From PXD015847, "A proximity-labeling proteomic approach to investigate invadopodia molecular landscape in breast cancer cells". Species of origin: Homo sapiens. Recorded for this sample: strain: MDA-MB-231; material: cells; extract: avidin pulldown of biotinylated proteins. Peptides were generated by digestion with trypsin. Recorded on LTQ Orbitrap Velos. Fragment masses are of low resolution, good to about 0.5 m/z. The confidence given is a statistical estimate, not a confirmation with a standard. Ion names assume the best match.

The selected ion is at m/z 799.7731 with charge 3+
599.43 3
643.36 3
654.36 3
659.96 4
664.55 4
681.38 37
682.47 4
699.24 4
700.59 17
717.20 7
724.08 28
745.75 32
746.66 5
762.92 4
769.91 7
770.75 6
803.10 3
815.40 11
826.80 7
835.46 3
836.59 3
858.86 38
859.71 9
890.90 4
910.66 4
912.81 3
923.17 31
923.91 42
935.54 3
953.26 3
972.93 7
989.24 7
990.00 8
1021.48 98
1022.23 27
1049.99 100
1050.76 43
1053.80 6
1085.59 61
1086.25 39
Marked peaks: 659.96 [y11++] | 745.75 [y13++ +GN(+0.98)] | 858.86 [y15++ +II] | 923.91 [y16++ +E] | 1021.48 [y18++ +PV] | 1049.99 [y19++ +G] | 700.59 [y19+++] | 1085.59 [y20++ +A] | 724.08 [y20+++] | 681.38 [b7] | 682.47 [b7 iso1]
Rank 1: NLAGPVEIIGN(+0.98)IM(+15.99)EISNLLNKK, 45%; else NLAGPVEIIGNIM(+15.99)EISNLLN(+0.98)KK, 20%; else NLAGPVEIIGNIM(+15.99)EISN(+0.98)LLNKK, 20%; else something unlisted, 15%
The peaks do not settle the modification site.
From protein: SH3 and PX domain-containing protein 2A (SH3PXD2A, Q5TCZ1) | Location: 333-354 | Organism: Homo sapiens